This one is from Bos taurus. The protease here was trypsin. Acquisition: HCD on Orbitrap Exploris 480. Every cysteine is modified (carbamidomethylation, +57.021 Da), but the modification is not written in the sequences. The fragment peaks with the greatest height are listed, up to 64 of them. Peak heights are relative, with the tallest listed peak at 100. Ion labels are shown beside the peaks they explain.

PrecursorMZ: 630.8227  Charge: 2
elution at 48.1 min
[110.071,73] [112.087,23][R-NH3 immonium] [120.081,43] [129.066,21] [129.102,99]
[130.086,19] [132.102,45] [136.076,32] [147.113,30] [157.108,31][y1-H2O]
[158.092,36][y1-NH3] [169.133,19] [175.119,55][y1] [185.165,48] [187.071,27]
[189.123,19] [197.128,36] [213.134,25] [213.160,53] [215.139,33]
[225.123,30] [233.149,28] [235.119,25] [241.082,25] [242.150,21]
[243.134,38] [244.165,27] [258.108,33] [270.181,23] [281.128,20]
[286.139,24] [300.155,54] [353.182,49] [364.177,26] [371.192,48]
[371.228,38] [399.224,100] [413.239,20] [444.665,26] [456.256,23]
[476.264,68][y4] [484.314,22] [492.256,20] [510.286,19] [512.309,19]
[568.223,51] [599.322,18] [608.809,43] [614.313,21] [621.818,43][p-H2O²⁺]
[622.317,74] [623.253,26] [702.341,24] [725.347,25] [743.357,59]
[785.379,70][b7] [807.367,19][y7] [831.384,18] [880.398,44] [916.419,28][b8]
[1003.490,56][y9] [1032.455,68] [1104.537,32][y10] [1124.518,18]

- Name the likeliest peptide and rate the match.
  RTPVSEDMLGR (0.99)

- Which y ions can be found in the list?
  y1, y4, y7, y9 and y10.

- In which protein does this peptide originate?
  V-type proton ATPase subunit B, brain isoform (ATP6V1B2, P31408), residues 120 to 130 (other genes whose proteins hold it: 1).